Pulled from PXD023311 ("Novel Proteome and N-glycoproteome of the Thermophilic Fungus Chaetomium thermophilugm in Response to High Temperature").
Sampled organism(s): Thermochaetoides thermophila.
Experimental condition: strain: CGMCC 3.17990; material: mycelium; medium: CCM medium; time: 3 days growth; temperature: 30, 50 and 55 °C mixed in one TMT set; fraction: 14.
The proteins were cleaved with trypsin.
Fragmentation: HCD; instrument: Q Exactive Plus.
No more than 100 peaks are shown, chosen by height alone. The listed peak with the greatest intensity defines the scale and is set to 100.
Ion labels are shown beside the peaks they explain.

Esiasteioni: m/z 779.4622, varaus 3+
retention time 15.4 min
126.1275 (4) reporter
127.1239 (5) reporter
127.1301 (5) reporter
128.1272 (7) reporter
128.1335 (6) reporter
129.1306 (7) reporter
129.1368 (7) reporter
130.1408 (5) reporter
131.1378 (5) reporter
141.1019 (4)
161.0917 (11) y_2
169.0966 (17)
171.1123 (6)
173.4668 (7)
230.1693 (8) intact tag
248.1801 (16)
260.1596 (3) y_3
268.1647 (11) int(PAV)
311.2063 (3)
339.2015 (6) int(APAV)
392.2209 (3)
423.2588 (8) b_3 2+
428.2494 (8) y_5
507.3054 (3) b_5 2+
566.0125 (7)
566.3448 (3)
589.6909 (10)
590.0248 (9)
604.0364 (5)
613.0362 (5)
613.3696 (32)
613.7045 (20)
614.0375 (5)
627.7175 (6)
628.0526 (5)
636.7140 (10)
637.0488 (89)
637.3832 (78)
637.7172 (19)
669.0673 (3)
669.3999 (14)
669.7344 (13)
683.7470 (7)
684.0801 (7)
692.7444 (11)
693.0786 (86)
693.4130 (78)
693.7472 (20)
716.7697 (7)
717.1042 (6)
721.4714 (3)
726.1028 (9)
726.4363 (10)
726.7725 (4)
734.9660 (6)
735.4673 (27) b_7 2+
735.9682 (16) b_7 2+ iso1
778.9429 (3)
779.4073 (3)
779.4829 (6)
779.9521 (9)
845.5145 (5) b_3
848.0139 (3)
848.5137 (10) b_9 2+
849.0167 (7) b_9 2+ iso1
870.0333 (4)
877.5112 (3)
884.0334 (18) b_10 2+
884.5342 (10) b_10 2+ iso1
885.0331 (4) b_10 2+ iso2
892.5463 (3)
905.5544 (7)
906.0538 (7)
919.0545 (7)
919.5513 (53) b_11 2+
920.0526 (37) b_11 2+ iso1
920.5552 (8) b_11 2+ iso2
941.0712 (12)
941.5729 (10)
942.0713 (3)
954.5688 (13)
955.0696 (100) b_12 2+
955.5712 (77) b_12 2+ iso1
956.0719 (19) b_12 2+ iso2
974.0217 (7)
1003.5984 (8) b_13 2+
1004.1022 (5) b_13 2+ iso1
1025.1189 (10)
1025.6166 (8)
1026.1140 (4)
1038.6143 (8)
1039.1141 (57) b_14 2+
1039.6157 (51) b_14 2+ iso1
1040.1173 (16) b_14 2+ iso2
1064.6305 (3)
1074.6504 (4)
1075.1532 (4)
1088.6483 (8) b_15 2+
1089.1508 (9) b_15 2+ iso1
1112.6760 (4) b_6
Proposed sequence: (tmt)-K(tmt)EEPAVK(tmt)PEAAAPAVAA
Confidence: 99%
Modifications: a TMT 6/10/11-plex tag on the N-terminus, a TMT 6/10/11-plex tag on K1 and a TMT 6/10/11-plex tag on K7 | Elemental formula: C97[13C]12H181N22[15N]3O30 | Calculated mass: 2335.3720 Da | Error: -3.1 ppm | Matched intensity: 46% | Protein: Meiotic expression up-regulated protein 6 PH domain-containing protein (CTHT_0073550, G0SHV9) | Position in protein: 560-576 | Termini: one end was not made by the enzyme